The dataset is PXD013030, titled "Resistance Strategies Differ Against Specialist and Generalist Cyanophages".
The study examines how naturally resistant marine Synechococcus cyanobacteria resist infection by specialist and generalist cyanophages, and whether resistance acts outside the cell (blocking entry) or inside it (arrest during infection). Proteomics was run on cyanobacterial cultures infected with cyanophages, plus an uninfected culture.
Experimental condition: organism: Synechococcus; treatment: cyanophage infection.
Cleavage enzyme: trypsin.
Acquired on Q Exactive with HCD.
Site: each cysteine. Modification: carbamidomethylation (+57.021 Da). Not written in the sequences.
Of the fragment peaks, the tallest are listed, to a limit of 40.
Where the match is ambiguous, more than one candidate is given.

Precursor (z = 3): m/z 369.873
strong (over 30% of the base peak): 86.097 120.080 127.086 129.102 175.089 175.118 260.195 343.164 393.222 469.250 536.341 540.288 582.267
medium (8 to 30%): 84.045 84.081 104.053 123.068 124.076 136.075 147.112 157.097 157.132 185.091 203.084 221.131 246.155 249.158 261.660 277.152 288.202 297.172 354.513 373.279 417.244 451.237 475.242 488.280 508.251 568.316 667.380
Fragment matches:
175.12	y1 +R
246.16	y2 +A
393.22	y3 +F
540.29	y4 +F
469.25	b5
568.32	b6 +V
451.24	b5-H2O
120.08	immonium F
Peptide: RGPGTVFFAR, 0.99
PTMs: none
Formula: C51H78N16O12
Monoisotopic mass: 1106.5985 Da
Share of listed intensity explained: 25%
Cleavages seen: 5 of 9
Precursor neutral mass: 1106.597 Da